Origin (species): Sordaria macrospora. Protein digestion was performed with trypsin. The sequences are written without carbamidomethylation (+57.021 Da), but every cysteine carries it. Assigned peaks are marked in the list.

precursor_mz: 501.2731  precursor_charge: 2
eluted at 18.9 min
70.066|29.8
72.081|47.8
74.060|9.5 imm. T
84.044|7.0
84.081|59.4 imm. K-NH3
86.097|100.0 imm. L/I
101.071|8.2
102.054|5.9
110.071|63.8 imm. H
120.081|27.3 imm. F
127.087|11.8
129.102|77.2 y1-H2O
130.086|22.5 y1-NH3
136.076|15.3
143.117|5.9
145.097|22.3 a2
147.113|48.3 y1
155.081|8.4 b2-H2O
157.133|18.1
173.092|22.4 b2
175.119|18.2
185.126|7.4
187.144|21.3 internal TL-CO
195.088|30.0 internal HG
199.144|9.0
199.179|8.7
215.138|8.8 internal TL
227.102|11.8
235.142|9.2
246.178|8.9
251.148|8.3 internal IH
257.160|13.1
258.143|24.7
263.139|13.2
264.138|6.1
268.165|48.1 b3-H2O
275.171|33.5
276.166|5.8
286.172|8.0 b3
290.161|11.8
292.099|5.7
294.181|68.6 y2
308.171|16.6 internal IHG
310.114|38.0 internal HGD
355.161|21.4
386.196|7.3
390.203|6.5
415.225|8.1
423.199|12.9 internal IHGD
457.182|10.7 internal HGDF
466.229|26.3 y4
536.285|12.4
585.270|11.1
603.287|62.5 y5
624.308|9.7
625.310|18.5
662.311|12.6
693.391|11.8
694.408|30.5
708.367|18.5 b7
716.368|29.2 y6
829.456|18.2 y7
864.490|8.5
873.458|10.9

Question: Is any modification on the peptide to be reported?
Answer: No modification to report.

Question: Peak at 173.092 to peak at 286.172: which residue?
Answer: The two peaks differ by 113.080; this matches leucine or isoleucine (L/I), residue mass 113.084.

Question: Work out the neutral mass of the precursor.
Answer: Taking the proton mass 1.00728 off the m/z and then multiplying by 2 gives 1000.532 Da.

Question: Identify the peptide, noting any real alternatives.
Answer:
- ATLIHGDFK	0.99